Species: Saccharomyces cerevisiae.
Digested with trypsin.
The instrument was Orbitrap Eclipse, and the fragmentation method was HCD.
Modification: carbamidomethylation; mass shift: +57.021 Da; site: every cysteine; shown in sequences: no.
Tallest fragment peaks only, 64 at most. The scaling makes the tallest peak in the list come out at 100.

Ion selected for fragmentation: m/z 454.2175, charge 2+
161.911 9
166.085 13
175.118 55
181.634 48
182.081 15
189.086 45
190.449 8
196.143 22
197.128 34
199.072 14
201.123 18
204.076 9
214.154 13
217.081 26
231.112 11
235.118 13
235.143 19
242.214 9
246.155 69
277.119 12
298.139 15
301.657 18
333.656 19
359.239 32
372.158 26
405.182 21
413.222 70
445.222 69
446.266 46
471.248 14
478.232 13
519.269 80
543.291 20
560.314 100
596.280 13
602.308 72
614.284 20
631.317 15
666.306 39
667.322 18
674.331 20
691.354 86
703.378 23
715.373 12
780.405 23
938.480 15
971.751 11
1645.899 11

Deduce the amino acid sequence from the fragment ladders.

Precursor (2+) at m/z 454.2175: neutral mass 906.420 Da.

Here is the y series, read from the C-terminus and starting from water plus a proton (19.018):
y1 175.118: +156.100 = R
y2 246.155: +71.037 = A
y3 359.239: +113.084 = L/I
y4 446.266: +87.027 = S
y5 560.314: +114.048 = N
y6 691.354: +131.040 = M
Last y -> MH+ (whole peptide): 216.07 = a gap consistent with D + T, or E + S

Combined: <216.07>MNSLAR. These steps give only the mass of each gap. I and L are not distinguished.

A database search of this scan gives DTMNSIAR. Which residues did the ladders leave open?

216.07: DT, 216.075 by calculation
Its calculated mass is 906.423 Da, and the precursor gives 906.420.

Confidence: 99%
Peak assignments: [(560.314, "y5"), (691.354, "y6"), (246.155, "y2"), (175.118, "y1"), (446.266, "y4"), (189.086, "a2"), (359.239, "y3"), (217.081, "b2"), (674.331, "y6-NH3"), (543.291, "y5-NH3"), (201.123, "int(SI)"), (199.072, "b2-H2O")]